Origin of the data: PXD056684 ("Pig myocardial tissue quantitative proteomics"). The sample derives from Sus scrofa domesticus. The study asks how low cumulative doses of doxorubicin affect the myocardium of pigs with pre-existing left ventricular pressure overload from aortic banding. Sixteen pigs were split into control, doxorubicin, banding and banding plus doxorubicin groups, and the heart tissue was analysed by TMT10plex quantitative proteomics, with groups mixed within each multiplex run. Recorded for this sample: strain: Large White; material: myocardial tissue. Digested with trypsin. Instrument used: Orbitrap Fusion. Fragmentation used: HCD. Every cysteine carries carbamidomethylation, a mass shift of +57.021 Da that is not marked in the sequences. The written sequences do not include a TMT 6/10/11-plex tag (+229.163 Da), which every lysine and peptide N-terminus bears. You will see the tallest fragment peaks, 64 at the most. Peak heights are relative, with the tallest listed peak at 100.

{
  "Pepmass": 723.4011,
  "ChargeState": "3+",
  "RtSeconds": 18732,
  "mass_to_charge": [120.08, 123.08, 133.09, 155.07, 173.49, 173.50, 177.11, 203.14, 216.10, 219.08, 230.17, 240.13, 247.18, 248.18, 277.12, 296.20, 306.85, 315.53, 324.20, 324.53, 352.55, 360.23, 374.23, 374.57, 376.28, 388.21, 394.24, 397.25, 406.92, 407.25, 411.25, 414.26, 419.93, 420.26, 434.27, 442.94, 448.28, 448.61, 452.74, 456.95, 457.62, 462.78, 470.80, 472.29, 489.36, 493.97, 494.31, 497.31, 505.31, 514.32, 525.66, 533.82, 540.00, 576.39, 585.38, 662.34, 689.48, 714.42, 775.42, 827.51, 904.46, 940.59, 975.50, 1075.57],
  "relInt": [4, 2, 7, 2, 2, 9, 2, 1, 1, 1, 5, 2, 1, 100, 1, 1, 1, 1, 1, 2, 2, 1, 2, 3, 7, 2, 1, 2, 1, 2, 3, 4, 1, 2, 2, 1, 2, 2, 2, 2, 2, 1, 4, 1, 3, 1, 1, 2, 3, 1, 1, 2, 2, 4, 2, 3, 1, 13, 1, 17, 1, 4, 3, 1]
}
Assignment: ADM[+15.9949]VIEAVFEELSLK, probability 0.90
Mods: oxidation on M3
Chemical formula: C92[13C]8H164N18[15N]2O30S
Calculated mass: 2167.1852 Da
Intensity explained: 12%
Order taken from the database: A1-V4, V8-E11
Peaks accounted for:
ion	m/z
imm(F)	120.08
tag ion	230.17
y1	376.28
y2	489.36
y3	576.39
b4	662.34
y4	689.48
b5	775.42
b6	904.46
b7	975.50